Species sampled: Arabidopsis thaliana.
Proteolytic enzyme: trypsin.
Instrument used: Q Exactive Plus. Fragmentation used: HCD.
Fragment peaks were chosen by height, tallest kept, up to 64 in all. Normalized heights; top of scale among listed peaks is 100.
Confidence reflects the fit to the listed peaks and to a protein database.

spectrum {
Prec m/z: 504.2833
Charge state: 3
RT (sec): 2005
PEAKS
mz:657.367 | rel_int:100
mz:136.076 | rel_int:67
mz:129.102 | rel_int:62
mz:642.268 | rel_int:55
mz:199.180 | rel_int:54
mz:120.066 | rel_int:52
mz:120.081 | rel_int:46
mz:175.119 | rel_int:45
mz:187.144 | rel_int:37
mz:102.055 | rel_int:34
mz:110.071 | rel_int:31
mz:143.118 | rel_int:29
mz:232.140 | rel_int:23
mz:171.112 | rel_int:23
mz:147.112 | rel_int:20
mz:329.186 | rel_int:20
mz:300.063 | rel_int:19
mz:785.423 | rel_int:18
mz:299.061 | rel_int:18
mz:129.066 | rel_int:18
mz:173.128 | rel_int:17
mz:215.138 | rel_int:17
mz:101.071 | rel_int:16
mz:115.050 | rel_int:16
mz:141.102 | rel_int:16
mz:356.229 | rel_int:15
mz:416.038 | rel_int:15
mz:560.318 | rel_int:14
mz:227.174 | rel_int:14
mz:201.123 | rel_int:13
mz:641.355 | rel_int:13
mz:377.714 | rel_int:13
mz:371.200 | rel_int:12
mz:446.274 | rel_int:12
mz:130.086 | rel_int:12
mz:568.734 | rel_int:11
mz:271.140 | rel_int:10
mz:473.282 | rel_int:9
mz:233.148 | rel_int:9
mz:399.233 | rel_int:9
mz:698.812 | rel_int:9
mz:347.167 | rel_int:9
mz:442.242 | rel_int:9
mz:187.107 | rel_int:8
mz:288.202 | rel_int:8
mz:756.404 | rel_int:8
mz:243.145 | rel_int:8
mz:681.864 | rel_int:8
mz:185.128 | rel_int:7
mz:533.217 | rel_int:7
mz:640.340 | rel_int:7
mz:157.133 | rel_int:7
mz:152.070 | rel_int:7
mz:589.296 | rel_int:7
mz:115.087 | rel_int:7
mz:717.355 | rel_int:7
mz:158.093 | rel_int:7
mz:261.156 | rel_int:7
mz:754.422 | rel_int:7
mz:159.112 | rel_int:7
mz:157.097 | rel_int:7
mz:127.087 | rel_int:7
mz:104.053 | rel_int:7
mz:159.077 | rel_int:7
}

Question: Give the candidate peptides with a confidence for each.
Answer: IGIEAK(gg)QPNSAIR 99%

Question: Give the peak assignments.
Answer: 657.367 is y6, 175.119 is y1, 102.055 is imm(E), 143.118 is a2, 171.112 is b2, 329.186 is y6++, 785.423 is y7, 101.071 is imm(Q), 560.318 is y5, 446.274 is y4, 442.242 is int AK(gg)Q, 288.202 is y2, 640.340 is y6-NH3, 158.093 is y1-NH3

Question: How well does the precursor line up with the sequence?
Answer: The expected m/z is 504.2827, making the error +1.1 ppm.